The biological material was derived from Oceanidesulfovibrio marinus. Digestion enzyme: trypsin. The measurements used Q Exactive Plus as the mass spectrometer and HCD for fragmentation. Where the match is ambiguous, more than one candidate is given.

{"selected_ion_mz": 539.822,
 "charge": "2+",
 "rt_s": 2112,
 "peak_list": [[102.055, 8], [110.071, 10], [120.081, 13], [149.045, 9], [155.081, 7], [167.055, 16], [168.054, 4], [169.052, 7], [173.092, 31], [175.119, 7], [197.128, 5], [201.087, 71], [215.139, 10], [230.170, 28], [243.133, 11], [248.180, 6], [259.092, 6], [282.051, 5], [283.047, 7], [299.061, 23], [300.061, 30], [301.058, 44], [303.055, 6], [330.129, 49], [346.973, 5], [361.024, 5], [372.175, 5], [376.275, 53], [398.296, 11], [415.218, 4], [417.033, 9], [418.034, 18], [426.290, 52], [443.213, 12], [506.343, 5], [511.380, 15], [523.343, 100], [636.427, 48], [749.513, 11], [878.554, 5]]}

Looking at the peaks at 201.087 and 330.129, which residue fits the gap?
The two peaks differ by 129.042; this matches glutamate (E), residue mass 129.043.

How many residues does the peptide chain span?
7 amino acid residues.

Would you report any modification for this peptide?
Yes. Modification list: a TMT 6/10/11-plex tag on K7.

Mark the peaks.
376.275 = y1, 523.343 = y2, 636.427 = y3, 749.513 = y4, 878.554 = y5, 201.087 = b2, 330.129 = b3, 443.213 = b4, 173.092 = a2, 415.218 = a4, 215.139 = int EL-CO, 243.133 = int EL, 259.092 = int EE, 372.175 = int EEL, 102.055 = immonium E, 120.081 = immonium F, 230.170 = whole tag

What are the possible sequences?
AEELLFK(tmt)
Confidence: secure

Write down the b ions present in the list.
b2, b3 and b4.

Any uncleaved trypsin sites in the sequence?
No missed sites.

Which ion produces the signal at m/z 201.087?
The ion observed at m/z 201.087 is b2. It represents the first 2 residues (AE), charge 1+.